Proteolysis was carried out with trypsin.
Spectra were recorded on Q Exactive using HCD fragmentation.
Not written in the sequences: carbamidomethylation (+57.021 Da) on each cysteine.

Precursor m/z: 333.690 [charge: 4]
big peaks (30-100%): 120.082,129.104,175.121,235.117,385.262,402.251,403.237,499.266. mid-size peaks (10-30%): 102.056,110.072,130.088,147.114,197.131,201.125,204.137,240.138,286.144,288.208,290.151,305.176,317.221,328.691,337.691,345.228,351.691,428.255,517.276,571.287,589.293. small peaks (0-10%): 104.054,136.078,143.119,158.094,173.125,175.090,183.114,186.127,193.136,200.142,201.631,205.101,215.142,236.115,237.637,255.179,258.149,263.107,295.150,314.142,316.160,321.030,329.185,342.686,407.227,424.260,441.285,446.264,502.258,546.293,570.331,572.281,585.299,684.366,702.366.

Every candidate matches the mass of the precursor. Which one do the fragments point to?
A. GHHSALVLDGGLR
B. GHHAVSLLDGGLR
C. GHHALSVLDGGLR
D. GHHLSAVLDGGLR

It is B, GHHAVSLLDGGLR.

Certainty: 0.99
Fragment ions: y1 = 175.121, y4 = 402.251, y5-H2O = 499.266, y2 = 288.208, b7²⁺ = 351.691, b6-H2O = 571.287, y5 = 517.276, imm. H = 110.072, y3 = 345.228, int AVS-H2O = 240.138, b6 = 589.293, b6-H2O²⁺ = 286.144, b7-H2O²⁺ = 342.686, b6²⁺ = 295.150, b7-H2O = 684.366, y1-NH3 = 158.094, p-H2O⁴⁺ = 329.185, b5 = 502.258, b3-H2O = 314.142, y4²⁺ = 201.631, int AVS = 258.149, b7 = 702.366, y8-NH3²⁺ = 407.227